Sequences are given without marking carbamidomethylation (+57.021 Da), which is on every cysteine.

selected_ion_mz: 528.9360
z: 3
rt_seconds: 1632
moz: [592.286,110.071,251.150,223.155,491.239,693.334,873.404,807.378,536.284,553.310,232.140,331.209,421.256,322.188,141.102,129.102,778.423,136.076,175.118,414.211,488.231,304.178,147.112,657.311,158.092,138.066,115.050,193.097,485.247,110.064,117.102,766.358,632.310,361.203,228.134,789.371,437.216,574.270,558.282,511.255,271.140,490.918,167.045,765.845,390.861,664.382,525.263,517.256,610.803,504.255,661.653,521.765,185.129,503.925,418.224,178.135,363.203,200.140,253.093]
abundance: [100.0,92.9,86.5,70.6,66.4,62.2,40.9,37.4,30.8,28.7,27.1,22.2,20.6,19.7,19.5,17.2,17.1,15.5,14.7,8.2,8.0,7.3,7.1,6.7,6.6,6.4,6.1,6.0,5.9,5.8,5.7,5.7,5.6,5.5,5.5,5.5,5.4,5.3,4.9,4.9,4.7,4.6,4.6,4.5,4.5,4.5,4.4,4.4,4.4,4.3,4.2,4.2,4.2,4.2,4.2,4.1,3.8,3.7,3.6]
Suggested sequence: HLAVDK(+114.04)NTTCVGR - secure
Modifications: a diglycine remnant of ubiquitin on K6; Formula: C64H109N23O22S; Calculated mass: 1583.7838 Da; Intensity explained: 70%; Source protein: Protein fem-1 homolog C (Fem1c, Q8CEF1); Location: 487-499; Species: Mus musculus; Precursor neutral mass: 1583.786 Da; Order taken from the database: H1-L2
Interpreted peaks: 110.071 imm. H, 158.092 y1-NH3, 175.118 y1, 185.129 internal LA, 223.155 a2, 232.140 y2, 251.150 b2, 304.178 b3-H2O, 322.188 b3, 331.209 y3, 421.256 b4, 491.239 y4, 525.263 y8(2+), 536.284 b5, 592.286 y5, 632.310 y10(2+), 693.334 y6, 778.423 b6, 789.371 y7-H2O, 807.378 y7

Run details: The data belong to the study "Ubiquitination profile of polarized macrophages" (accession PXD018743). Derived from Mus musculus. Experimental condition: material: macrophages; treatment: lipopolysaccharide; extract: K-ε-GG ubiquitin remnant peptide enrichment. The protease used was trypsin. Tandem mass spectra were obtained on Q Exactive by means of HCD fragmentation.